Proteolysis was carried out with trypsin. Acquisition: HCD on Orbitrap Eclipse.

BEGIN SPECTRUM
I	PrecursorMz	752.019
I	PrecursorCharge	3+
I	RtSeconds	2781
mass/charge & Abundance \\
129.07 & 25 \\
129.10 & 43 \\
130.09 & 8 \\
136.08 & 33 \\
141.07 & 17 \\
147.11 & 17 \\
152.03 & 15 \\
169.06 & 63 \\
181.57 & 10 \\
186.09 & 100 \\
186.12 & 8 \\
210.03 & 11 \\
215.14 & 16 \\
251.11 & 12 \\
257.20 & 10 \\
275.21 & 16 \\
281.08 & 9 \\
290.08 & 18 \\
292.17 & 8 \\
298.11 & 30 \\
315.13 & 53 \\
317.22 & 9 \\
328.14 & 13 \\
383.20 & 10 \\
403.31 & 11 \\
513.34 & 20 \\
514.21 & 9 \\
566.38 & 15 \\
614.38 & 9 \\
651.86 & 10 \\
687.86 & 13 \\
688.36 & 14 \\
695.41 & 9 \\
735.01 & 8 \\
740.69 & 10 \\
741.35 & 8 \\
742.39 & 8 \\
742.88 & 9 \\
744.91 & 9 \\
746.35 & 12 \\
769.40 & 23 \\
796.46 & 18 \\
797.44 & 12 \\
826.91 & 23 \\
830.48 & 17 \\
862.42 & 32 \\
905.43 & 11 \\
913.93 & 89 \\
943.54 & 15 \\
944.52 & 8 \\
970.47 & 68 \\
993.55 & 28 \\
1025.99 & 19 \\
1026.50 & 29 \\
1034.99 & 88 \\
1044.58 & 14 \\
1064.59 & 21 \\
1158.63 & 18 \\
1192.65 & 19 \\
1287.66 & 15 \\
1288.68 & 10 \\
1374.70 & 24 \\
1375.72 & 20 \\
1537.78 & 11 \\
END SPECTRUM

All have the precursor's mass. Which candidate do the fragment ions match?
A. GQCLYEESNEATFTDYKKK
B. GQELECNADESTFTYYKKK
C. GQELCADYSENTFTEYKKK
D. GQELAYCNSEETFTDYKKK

GQELCADYSENTFTEYKKK, choice C. Tally of matched b and y ions: 5 for A, 9 for B, 19 for C and 8 for D.

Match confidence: 0.99
Peak assignments:
- b2, 186.09
- y15^2+, 913.93
- y17^2+, 1034.99
- y16^2+, 970.47
- b2-17, 169.06
- b3, 315.13
- immonium Y, 136.08
- y14^2+, 862.42
- b3-17, 298.11
- y11, 1374.70
- y13^2+, 826.91
- y12^2+, 769.40
- y17-18^2+, 1025.99
- y9, 1158.63
- CAD internal, 290.08
- y6, 796.46
- y1, 147.11
- y2, 275.21
- y7, 943.54
- y4, 566.38
- y10, 1287.66
- y8, 1044.58
- y11^2+ M+1, 688.36
- y11^2+, 687.86
- p-17^3+, 746.35
- YS internal, 251.11
- y3, 403.31
- y12, 1537.78
- y2-18, 257.20
- b5-17, 514.21
- y5, 695.41
- YK internal, 292.17
- y1-17, 130.09